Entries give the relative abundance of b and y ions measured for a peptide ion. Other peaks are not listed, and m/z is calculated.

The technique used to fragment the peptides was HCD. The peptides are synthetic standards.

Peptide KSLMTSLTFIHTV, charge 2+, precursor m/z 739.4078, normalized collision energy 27
110.07  3789 [Imm-H];
216.13  868 [b2];
219.13  988 [y2];
329.22  530 [b3];
356.19  5459 [y3];
460.26  1171 [b4];
469.28  735 [y4];
561.31  668 [b5];
616.35  2258 [y5];
630.34  10000 [b11++];
648.34  825 [b6];
675.36  274 [y12++];
680.87  8022 [b12++];
717.39  1954 [y6];
761.42  992 [b7];
830.48  540 [y7];
862.47  986 [b8];
917.51  1160 [y8];
1009.54  1880 [b9];
1018.56  2496 [y9];
1122.62  6406 [b10];
1149.60  1478 [y10];
1259.68  648 [b11];
1262.68  1186 [y11];
1349.71  1385 [y12]

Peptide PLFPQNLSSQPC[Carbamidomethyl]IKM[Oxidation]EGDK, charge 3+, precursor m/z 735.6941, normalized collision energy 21
147.11  195 [y1];
211.14  5684 [b2];
319.16  209 [y3];
358.21  5425 [b3];
547.25  1220 [y9++];
583.32  118 [b5];
595.24  131 [y5];
611.28  132 [y10++];
654.80  110 [y11++];
697.37  283 [b6];
698.32  519 [y12++];
723.33  349 [y6];
754.86  343 [y13++];
810.45  238 [b7];
811.88  350 [y14++];
875.91  256 [y15++];
897.48  190 [b8];
924.43  10000 [y16++];
997.97  3606 [y17++];
1029.98  185 [b18++];
1054.51  417 [y18++];
1093.50  712 [y9];
1112.57  329 [b10]

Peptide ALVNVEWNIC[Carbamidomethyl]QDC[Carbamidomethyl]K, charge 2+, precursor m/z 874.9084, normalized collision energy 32
147.11  623 [y1];
185.13  10000 [b2];
284.20  3196 [b3];
307.14  5122 [y2];
398.24  4321 [b4];
422.17  2766 [y3];
497.31  1930 [b5];
550.23  2600 [y4];
562.24  259 [y8++];
626.35  536 [b6];
710.26  9517 [y5];
812.43  274 [b7];
823.34  3787 [y6];
926.47  195 [b8];
937.39  5723 [y7];
1039.56  259 [b9];
1123.47  6602 [y8];
1252.51  6440 [y9];
1351.58  1918 [y10];
1465.62  2134 [y11];
1564.69  430 [y12]

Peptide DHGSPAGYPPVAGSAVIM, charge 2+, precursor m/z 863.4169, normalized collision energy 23
150.06  204 [y1];
253.09  106 [b2];
263.14  2478 [y2];
310.11  51 [b3];
362.21  381 [y3];
397.15  564 [b4];
433.25  108 [y4];
441.69  97 [b9++];
490.22  91 [b10++];
520.28  36 [y5];
539.75  359 [b11++];
565.24  303 [b6];
575.27  689 [b12++];
577.30  202 [y6];
603.78  797 [b13++];
622.26  207 [b7];
647.30  1389 [b14++];
648.34  528 [y7];
682.82  6582 [b15++];
732.35  10000 [b16++];
785.32  6714 [b8];
788.89  3628 [b17++];
844.46  158 [y9];
882.37  323 [b9];
941.51  3604 [y10];
1078.50  1096 [b11];
1104.58  70 [y11];
1149.53  556 [b12];
1161.60  114 [y12];
1206.55  170 [b13];
1293.59  171 [b14];
1329.69  83 [y14];
1364.62  404 [b15];
1463.69  578 [b16]

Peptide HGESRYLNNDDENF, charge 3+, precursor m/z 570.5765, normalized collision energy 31
166.09  2971 [y1];
195.09  1129 [b2];
280.13  558 [y2];
284.14  293 [b5++];
324.13  479 [b3];
365.67  552 [b6++];
411.16  58 [b4];
422.21  1486 [b7++];
479.23  2249 [b8++];
536.25  2028 [b9++];
567.26  272 [b5];
593.77  3589 [b10++];
651.28  10000 [b11++];
693.80  150 [y11++];
715.80  3484 [b12++];
730.33  184 [b6];
772.82  1318 [b13++];
843.41  381 [b7];
957.45  207 [b8];
1071.50  67 [b9];
1186.52  86 [b10];
1301.55  159 [b11];
1430.59  73 [b12]

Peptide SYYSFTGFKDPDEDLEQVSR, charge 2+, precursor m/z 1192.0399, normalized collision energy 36
175.12  1224 [y1];
251.10  3777 [b2];
262.15  547 [y2];
361.22  310 [y3];
414.17  1229 [b3];
489.28  1262 [y4];
501.20  547 [b4];
618.32  504 [y5];
731.40  3381 [y6];
806.34  188 [b7];
846.43  723 [y7];
975.47  2080 [y8];
985.46  229 [y17++];
1090.50  370 [y9];
1187.55  10000 [y10];
1196.53  382 [b10];
1302.58  1337 [y11];
1430.68  738 [y12];
1577.74  311 [y13];
1634.77  535 [y14]

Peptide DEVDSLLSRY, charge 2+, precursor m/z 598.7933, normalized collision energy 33
182.08  263 [y1];
245.08  10000 [b2];
338.18  434 [y2];
344.15  784 [b3];
425.21  2612 [y3];
459.17  306 [b4];
476.76  22 [y8++];
538.30  4011 [y4];
546.20  239 [b5];
651.38  1835 [y5];
659.29  78 [b6];
738.41  5098 [y6];
853.44  8589 [y7];
952.51  3599 [y8];
1015.51  115 [b9]

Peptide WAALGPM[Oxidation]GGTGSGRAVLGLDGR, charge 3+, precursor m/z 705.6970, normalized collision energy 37
175.12  1979 [y1];
232.14  10000 [y2];
258.12  6826 [b2];
329.16  5942 [b3];
347.17  503 [y3];
499.27  374 [b5];
507.30  515 [y10++];
517.27  822 [y5];
579.32  980 [y12++];
629.85  615 [y13++];
630.36  1089 [y6];
658.36  1129 [y14++];
686.87  3928 [y15++];
760.39  1118 [y16++];
800.46  520 [y8];
808.91  989 [y17++];
837.42  1862 [y18++];
893.97  889 [y19++];
929.48  509 [y20++];
958.45  407 [b10];
965.00  396 [y21++]

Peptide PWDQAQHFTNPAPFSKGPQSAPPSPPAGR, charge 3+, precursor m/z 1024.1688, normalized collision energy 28
175.12  1169 [y1];
232.14  314 [y2];
284.14  1068 [b2];
389.71  1139 [y8++];
399.17  1250 [b3];
497.28  2542 [y5];
527.22  660 [b4];
598.26  975 [b5];
613.27  959 [b10++];
661.80  496 [b11++];
673.86  838 [y14++];
681.37  1442 [y7];
697.32  547 [b12++];
717.38  746 [y15++];
726.32  1066 [b6];
778.42  10000 [y8];
819.38  481 [b14++];
839.44  2795 [y17++];
849.46  1494 [y9];
863.38  1307 [b7];
874.96  371 [y18++];
923.48  1411 [y19++];
926.94  491 [b16++];
936.49  1525 [y10];
955.45  757 [b17++];
980.51  888 [y20++];
1010.45  1172 [b8];
1031.03  344 [y21++];
1104.56  821 [y22++];
1111.50  887 [b9];
1147.04  688 [b21++];
1161.60  2651 [y12];
1173.09  930 [y23++];
1218.62  4678 [y13];
1225.54  1785 [b10];
1237.12  345 [y24++];
1336.67  418 [y26++];
1346.72  404 [y14];
1393.63  2659 [b12];
1433.75  375 [y15];
1677.87  616 [y17]

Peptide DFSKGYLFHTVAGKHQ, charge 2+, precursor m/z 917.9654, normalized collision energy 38
147.08  4856 [y1];
263.10  2812 [b2];
284.14  10000 [y2];
350.13  750 [b3];
412.23  845 [y3];
469.25  1215 [y4];
535.25  1509 [b5];
540.29  1873 [y5];
639.36  1015 [y6];
698.31  881 [b6];
740.40  1580 [y7];
743.40  704 [y13++];
860.45  1191 [y15++];
877.46  1385 [y8];
1024.53  1176 [y9];
1357.70  630 [y12]

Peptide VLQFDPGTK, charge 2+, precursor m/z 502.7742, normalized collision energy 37
147.11  276 [y1];
201.62  77 [y4++];
213.16  723 [b2];
248.16  573 [y2];
259.13  27 [y5++];
305.18  602 [y3];
332.67  11 [y6++];
341.22  140 [b3];
396.70  26 [y7++];
402.23  10000 [y4];
453.24  8 [y8++];
488.29  5 [b4];
517.26  338 [y5];
664.33  546 [y6];
792.39  416 [y7];
905.47  126 [y8]

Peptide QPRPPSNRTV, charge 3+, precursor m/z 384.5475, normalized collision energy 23
118.09  520 [y1];
337.19  625 [y6++];
375.24  1413 [y3];
385.71  770 [y7++];
463.76  1346 [y8++];
489.28  10000 [y4];
512.29  4387 [y9++];
576.31  8666 [y5];
673.36  4534 [y6];
770.42  604 [y7]

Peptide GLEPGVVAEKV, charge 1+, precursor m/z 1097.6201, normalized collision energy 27
300.16  523 [b3];
446.26  1844 [y4];
454.23  501 [b5];
545.33  2683 [y5];
553.30  4697 [b6];
652.37  3179 [b7];
723.40  1832 [b8];
798.47  10000 [y8];
852.45  3076 [b9];
927.51  1340 [y9];
980.54  858 [b10]